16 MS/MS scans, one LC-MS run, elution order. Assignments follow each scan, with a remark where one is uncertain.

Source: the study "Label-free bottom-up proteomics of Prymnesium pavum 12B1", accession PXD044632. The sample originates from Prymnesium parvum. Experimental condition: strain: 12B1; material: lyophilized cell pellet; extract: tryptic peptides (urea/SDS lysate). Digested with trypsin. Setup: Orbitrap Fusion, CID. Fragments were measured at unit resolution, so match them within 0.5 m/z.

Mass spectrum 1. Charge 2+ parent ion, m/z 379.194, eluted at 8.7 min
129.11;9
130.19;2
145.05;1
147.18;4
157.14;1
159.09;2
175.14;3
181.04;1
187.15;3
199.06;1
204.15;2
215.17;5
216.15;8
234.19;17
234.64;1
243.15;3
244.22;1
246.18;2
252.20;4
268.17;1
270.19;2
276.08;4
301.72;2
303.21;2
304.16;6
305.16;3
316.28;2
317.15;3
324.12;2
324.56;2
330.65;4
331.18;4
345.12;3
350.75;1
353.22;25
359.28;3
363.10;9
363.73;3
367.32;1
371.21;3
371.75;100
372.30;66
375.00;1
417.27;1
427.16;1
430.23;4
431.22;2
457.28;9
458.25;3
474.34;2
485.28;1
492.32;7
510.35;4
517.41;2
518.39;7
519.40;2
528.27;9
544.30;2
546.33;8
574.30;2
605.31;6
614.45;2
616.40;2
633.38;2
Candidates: no reliable match

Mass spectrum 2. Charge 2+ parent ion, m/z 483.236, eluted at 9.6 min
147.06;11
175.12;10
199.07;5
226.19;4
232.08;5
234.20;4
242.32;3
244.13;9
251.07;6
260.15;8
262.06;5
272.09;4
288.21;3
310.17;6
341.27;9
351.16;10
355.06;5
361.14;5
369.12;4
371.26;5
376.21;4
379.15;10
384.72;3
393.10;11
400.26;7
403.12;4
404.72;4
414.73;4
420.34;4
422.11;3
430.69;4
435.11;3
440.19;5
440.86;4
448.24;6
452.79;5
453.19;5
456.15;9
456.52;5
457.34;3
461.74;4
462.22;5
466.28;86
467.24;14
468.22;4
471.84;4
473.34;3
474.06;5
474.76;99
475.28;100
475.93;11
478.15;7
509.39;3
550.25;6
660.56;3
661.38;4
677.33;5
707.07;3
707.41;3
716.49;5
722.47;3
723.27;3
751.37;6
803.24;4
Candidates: unknown

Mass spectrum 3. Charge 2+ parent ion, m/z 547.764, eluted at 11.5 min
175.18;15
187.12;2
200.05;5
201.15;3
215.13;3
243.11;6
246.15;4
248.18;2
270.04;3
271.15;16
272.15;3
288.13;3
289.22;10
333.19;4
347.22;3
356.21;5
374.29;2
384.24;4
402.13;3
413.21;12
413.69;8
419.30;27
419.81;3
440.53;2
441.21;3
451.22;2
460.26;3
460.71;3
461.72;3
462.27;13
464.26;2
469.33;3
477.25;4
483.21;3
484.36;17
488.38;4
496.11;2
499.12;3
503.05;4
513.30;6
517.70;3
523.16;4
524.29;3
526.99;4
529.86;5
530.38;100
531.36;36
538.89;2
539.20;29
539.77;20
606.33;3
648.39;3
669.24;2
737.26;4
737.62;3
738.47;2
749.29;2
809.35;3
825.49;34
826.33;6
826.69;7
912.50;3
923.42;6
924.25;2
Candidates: no reliable match

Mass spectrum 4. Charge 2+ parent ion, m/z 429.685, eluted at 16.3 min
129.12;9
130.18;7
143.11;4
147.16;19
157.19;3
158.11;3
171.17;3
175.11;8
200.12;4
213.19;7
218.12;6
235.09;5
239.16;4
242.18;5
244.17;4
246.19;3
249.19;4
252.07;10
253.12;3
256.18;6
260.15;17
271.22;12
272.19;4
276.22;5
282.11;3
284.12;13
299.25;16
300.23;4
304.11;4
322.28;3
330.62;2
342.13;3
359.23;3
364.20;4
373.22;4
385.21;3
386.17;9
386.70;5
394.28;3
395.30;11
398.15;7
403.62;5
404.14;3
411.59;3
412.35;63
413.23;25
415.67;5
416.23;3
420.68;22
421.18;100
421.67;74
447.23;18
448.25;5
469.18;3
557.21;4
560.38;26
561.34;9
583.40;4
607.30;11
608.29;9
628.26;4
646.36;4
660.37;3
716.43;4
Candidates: unknown

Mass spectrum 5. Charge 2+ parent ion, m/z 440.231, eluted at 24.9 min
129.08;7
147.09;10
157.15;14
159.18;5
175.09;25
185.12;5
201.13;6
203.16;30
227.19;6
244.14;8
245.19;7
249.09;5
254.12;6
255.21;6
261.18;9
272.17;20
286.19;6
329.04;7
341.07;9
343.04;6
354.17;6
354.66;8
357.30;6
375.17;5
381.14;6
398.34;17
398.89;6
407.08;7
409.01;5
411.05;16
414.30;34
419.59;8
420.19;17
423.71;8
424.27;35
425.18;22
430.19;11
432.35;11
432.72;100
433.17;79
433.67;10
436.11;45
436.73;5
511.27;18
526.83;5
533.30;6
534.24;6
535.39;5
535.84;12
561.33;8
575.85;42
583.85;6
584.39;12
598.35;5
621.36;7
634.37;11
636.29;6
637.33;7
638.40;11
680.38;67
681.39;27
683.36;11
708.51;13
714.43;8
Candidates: unidentified

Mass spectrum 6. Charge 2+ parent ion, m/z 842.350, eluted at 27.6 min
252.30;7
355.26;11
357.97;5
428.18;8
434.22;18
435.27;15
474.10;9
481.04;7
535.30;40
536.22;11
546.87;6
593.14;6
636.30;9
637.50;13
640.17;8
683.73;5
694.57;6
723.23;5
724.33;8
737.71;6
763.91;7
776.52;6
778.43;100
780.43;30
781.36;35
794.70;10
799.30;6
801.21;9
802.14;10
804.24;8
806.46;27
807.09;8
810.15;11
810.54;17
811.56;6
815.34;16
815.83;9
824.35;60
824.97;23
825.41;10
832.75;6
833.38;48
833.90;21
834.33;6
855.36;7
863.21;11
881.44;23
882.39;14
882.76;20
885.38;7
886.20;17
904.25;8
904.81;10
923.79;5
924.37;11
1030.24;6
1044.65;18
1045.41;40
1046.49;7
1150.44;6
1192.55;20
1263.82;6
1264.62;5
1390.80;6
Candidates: unidentified

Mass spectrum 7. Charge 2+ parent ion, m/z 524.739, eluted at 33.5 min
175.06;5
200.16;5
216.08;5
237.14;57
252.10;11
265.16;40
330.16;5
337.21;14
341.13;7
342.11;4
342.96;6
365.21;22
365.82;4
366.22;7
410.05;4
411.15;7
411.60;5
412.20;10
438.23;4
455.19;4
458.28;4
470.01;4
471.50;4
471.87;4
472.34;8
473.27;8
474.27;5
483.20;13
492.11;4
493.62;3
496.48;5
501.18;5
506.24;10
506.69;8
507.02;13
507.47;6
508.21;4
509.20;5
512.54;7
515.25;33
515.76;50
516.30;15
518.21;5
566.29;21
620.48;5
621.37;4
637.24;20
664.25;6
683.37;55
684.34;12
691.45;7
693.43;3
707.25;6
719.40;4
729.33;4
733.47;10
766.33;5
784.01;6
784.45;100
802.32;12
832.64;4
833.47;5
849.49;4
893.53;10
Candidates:
  TYFAGTTC(+57.02)K, fair
Peak assignments:
mz,ion
784.45,y7
237.14,a2
515.76,p-H2O^2
265.16,b2
566.29,y5
637.24,y6
483.20,b4
412.20,b3
766.33,y7-H2O
509.20,y4

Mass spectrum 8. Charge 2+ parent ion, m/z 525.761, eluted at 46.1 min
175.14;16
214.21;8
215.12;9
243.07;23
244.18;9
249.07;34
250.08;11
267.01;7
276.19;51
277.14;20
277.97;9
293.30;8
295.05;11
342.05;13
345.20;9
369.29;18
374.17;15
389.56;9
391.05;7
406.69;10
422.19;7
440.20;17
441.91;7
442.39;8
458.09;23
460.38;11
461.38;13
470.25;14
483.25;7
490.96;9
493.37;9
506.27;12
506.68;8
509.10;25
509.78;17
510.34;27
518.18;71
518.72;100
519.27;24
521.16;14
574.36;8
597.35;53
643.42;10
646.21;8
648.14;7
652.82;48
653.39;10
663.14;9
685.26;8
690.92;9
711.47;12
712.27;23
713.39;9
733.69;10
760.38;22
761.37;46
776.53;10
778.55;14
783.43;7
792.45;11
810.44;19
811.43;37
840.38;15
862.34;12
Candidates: not identified

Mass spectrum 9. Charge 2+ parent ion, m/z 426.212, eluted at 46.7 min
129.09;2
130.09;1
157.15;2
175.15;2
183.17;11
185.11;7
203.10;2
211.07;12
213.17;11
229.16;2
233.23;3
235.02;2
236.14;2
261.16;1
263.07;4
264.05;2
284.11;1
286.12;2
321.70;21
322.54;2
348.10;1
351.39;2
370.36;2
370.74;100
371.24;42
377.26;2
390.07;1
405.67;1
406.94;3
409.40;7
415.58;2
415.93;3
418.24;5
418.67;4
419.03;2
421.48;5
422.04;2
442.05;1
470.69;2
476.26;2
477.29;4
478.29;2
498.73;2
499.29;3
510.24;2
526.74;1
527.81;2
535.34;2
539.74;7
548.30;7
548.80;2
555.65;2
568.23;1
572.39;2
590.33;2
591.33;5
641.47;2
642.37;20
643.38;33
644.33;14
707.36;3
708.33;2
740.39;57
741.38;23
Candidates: unassigned

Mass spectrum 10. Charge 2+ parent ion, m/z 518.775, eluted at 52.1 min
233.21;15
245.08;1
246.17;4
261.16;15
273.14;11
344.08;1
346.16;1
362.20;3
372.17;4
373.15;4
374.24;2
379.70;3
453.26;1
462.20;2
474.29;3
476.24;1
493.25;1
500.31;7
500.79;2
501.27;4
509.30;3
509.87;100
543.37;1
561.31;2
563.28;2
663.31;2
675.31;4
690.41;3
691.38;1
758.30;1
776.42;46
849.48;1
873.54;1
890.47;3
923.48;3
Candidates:
  IFTNSPMVK, firm
Peak assignments:
mz,ion
509.87,p-H2O^2
776.42,y7
261.16,b2
233.21,a2
675.31,y6
246.17,y2
923.48,y8
474.29,y4
890.47,b8
379.70,y7-H2O^2
362.20,b3
561.31,y5
563.28,b5
476.24,b4

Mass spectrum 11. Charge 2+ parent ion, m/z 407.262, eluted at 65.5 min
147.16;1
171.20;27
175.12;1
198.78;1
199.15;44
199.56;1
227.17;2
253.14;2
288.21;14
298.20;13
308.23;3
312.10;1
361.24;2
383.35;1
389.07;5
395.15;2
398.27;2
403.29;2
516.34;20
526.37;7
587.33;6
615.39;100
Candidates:
  VVVLDIR, good
Peak assignments:
mz,ion
615.39,y5
199.15,b2
171.20,a2
516.34,y4
288.21,y2
298.20,b3
526.37,b5
308.23,y5^2
403.29,y3
175.12,y1

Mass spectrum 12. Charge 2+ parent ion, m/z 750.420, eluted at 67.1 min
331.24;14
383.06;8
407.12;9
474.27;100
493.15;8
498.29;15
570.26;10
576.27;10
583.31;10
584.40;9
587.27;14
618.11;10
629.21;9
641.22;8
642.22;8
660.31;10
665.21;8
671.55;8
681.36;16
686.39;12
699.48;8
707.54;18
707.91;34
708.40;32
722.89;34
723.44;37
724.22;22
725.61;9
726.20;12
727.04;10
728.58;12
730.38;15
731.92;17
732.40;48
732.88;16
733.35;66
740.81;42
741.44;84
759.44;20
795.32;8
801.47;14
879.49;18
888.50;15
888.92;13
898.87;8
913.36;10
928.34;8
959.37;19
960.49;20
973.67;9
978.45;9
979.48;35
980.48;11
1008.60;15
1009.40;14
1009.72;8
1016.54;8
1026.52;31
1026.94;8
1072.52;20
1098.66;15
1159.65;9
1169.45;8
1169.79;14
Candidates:
  LSQVLASATLNAPSK, good
Peak assignments:
mz,ion
741.44,p-H2O^2
1072.52,y11
959.37,y10
681.36,b7-H2O
730.38,y7
1098.66,b11
888.50,y9
498.29,y5-H2O
1169.79,b12
801.47,y8
331.24,y3
629.21,y6
699.48,b7
641.22,y13-H2O^2

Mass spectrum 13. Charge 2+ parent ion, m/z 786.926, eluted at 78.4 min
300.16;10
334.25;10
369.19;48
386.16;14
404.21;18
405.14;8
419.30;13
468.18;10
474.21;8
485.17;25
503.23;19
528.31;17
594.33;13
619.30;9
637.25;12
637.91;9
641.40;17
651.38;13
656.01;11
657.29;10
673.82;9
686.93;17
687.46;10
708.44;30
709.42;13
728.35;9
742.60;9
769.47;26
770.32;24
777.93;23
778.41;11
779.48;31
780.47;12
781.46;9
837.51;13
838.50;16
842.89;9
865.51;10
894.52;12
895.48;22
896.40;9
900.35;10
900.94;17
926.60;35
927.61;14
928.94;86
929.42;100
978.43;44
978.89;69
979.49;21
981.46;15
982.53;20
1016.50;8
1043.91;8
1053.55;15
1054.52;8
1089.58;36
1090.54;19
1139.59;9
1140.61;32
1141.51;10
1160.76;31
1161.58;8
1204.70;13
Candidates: unassigned

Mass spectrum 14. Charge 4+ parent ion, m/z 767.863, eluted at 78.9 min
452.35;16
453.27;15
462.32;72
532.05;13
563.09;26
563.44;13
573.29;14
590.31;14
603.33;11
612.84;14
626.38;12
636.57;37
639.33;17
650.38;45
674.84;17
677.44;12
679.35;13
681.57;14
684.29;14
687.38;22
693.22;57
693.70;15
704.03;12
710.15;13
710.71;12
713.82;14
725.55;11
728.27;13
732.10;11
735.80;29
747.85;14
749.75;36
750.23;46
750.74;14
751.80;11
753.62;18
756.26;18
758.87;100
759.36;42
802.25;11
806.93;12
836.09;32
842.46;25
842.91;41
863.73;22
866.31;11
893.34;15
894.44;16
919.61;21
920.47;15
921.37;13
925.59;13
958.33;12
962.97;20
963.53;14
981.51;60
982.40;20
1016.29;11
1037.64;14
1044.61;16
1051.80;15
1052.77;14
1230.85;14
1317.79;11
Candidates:
  IKPDLLDGHSQTSYQPSGYSEDSTPFAK, good
Peak assignments:
mz,ion
758.87,y21^3
462.32,y4
981.51,y9
650.38,y6
842.91,b15^2
836.09,b23^3
982.40,y9+i
962.97,b18^2
894.44,y8
1044.61,b19^2
563.44,y5
925.59,b17-H2O^2

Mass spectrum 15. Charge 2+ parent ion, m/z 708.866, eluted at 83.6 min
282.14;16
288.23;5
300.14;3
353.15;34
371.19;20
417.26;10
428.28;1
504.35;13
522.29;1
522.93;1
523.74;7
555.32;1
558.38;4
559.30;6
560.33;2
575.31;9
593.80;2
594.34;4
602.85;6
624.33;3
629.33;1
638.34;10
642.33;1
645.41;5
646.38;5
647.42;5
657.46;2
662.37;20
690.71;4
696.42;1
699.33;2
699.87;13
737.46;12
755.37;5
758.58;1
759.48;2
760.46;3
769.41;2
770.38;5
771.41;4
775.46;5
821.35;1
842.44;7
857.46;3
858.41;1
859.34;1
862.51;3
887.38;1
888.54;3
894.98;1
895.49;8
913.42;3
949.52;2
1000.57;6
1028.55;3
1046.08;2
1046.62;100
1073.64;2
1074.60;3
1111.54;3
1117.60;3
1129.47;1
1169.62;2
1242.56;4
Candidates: not identified

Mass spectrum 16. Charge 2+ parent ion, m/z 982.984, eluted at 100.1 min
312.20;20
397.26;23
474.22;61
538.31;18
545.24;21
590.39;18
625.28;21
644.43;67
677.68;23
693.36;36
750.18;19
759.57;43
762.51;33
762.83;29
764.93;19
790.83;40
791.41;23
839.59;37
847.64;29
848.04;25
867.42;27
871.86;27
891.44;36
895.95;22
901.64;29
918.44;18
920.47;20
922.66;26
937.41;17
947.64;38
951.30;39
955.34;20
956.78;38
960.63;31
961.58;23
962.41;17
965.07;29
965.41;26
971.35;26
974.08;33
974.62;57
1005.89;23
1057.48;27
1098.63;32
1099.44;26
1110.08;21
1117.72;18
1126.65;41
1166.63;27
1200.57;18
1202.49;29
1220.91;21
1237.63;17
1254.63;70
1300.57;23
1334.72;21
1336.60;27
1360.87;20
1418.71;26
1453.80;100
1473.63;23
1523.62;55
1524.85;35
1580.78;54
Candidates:
  LGTLGPGDQFGYDAVLGER, firm
Peak assignments:
mz,ion
1254.63,y11
644.43,y6
474.22,y4
1523.62,y14
1580.78,y15
759.57,y7
1126.65,y10
790.83,y15^2
839.59,b9
693.36,b8-H2O
762.51,y14^2
974.08,p-H2O^2
847.64,y16^2
922.66,y8
1473.63,b15-H2O
1237.63,y11-NH3